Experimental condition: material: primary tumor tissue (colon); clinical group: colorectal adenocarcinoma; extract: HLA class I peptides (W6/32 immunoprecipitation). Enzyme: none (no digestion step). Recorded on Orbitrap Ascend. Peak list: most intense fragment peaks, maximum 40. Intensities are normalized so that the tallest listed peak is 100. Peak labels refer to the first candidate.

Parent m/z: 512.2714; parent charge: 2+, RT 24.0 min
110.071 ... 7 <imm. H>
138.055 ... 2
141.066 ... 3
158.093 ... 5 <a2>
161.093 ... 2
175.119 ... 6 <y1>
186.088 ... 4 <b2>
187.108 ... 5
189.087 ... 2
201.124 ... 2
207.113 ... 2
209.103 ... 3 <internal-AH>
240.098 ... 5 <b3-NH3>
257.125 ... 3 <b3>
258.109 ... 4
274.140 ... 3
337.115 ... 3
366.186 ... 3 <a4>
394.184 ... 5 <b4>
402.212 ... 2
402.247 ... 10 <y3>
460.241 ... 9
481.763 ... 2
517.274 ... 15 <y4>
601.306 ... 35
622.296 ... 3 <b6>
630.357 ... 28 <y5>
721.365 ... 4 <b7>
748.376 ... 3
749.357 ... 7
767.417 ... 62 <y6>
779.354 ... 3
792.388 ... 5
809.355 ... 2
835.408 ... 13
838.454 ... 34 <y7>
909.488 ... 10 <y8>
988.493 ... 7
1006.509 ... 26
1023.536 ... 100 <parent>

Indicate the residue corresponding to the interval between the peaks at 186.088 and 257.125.
The separation is 71.037, consistent with alanine (A) at residue mass 71.037.

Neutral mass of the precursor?
By the relation M = (m/z − 1.00728) × 2, M is 1022.528 Da.

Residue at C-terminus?
Arginine, symbol R.

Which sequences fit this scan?
NAAHLDVQR
Estimated probability: 0.99